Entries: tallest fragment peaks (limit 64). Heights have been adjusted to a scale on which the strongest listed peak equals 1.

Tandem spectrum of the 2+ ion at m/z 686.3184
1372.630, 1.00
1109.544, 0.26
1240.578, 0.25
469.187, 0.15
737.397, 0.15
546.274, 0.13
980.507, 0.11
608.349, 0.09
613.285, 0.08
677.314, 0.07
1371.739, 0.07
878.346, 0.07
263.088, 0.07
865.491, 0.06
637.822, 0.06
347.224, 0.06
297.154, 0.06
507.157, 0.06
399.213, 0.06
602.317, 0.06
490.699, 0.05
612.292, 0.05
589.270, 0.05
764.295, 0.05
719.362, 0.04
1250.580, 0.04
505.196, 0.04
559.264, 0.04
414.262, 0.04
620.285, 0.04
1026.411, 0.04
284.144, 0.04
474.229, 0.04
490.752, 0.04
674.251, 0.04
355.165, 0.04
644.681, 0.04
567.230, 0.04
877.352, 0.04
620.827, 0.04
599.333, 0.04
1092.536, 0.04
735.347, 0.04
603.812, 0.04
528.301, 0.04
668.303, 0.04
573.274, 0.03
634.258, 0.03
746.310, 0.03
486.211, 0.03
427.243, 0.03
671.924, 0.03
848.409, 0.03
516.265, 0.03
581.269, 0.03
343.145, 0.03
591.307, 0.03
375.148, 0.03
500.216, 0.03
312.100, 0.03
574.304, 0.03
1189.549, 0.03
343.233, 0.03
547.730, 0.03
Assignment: MMEDKENFLSK (confidence 0.99)
Calculated mass: 1370.6210 Da | Precursor error: +0.9 ppm | Intensity explained: 36% | Bond coverage: 8 of 10 | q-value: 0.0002 | Observed mass: 1370.622 Da | Residues the ladder does not order: L9-K11
Explained peaks: 347.224: y3, 608.349: y5, 737.397: y6, 865.491: y7, 980.507: y8, 490.752: y8^2+, 1109.544: y9, 1240.578: y10, 263.088: b2, 507.157: b4, 764.295: b6, 878.346: b7, 591.307: y5-NH3, 719.362: y6-H2O, 1092.536: y9-NH3, 546.274: y9-H2O^2+, 612.292: y10-NH3^2+, 677.314: precursor-H2O^2+

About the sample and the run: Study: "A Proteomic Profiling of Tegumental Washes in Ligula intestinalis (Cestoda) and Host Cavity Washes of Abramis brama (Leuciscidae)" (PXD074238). The sample: extract: PBS wash with protease inhibitors. The protein sample was treated with trypsin for digestion. Spectra were acquired on timsTOF Pro.